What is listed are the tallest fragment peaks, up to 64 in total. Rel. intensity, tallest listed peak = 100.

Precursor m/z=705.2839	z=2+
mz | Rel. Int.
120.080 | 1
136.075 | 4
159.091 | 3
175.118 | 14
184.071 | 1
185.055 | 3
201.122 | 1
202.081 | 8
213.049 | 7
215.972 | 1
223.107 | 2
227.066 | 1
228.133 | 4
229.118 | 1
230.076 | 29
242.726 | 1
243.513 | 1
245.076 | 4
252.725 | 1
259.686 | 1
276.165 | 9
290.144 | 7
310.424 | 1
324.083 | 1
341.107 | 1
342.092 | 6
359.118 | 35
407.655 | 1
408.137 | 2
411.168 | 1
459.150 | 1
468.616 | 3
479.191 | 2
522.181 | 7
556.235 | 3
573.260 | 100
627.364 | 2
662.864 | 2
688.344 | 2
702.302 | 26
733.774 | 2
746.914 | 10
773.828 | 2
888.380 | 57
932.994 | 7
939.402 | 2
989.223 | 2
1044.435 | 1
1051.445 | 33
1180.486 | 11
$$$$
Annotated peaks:
ion	m/z
immonium Y	136.075
immonium W	159.091
y1+	175.118
a2+	202.081
b2-NH3+	213.049
int. DE-H2O	227.066
b2+	230.076
int. DE	245.076
y2+	290.144
b3-H2O+	341.107
b3-NH3+	342.092
b3+	359.118
int. DEY	408.137
int. EYW	479.191
b4+	522.181
y5-NH3+	556.235
y5+	573.260
y6+	702.302
y7+	888.380
y8+	1051.445
y9+	1180.486
Best candidate: NDEYWEPGEDR
Probability correct: 99%
Formula: C60H80N16O24
Precursor mass error: +0.1 ppm
Intensity explained: 84%
Measured neutral mass: 1408.553 Da
Peptide ends: one end was not made by the enzyme

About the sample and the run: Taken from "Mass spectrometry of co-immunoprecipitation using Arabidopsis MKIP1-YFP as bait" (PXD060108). Species sampled: Arabidopsis thaliana. Proteolytic enzyme: trypsin. Acquisition instrument: Q Exactive. The software merged each recognised isotope cluster into one peak at charge 1.